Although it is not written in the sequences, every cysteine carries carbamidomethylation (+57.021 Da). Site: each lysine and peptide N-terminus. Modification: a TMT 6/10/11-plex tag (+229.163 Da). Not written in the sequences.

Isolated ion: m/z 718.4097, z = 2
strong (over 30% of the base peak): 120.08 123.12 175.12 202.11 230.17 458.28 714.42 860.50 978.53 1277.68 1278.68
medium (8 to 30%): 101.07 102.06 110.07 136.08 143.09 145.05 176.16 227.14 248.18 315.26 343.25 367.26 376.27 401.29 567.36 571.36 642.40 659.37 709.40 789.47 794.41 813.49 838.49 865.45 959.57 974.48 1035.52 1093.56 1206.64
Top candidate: IDLAFAVSGSAR - firm, 99%
PTMs: only the fixed ones
Elemental formula: C61[13C]4H107N16[15N]O19
Calculated monoisotopic mass: 1434.8034 Da
Mass error: +1.0 ppm
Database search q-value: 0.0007
Neutral mass: 1434.805 Da
Residues whose order the peaks leave open: S8-A11
Peak identities: imm F (120.08); y1 (175.12); cleaved tag (230.17); a1 (315.26); b1 (343.25); b2 (458.28); b3 (571.36); b4 (642.40); p-H2O(2+) (709.40); b5 (789.47); y8 (794.41); b6 (860.50); y9 (865.45); b7 (959.57); y10 (978.53); y11 (1093.56)

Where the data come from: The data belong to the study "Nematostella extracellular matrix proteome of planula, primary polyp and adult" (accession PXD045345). This sample is of Nematostella vectensis origin. Sample conditions: material: decellularized mesoglea (extracellular matrix). Protease for the digest: trypsin. The data come from Q Exactive.